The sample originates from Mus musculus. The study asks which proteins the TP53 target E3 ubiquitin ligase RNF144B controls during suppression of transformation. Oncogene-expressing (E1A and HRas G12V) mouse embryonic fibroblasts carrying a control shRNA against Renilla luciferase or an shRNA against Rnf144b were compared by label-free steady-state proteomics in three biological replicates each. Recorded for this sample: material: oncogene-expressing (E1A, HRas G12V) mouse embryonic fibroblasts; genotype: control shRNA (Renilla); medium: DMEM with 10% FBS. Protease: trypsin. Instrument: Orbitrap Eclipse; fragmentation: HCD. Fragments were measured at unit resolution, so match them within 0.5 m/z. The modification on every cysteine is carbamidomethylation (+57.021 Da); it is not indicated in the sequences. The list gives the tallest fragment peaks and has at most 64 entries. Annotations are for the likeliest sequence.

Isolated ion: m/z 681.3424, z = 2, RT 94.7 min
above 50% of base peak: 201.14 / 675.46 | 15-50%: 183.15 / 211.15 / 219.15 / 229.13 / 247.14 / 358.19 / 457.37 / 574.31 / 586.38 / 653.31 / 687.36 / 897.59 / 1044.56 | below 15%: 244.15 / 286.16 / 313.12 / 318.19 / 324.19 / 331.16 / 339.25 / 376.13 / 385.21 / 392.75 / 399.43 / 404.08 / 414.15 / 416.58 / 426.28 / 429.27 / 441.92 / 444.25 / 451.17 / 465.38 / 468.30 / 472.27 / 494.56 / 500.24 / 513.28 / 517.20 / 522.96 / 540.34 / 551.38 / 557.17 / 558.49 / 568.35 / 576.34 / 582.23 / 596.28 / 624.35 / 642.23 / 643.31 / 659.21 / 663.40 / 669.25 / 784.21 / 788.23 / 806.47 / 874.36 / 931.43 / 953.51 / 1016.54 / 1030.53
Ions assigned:
- 219.15: y2
- 318.19: y3
- 465.38: y4
- 675.46: y6
- 286.16: b3
- 414.15: b4
- 574.31: b5
- 687.36: b6
- 897.59: b8
- 1044.56: b9
- 201.14: y2-H2O
- 557.17: b5-NH3
- 669.25: b6-H2O
- 1016.54: a9
Likeliest peptide: GIDQCIPLFVEA [0.99]
Chemical formula: C61H96N14O19S | Mass error: +0.4 ppm | Matched intensity: 42% | Bonds covered: 7 of 11 | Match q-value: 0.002 | From protein: Importin-7 (Ipo7, Q9EPL8) | Location: 753-764 | Species: Mus musculus | Specificity: one end was not made by the enzyme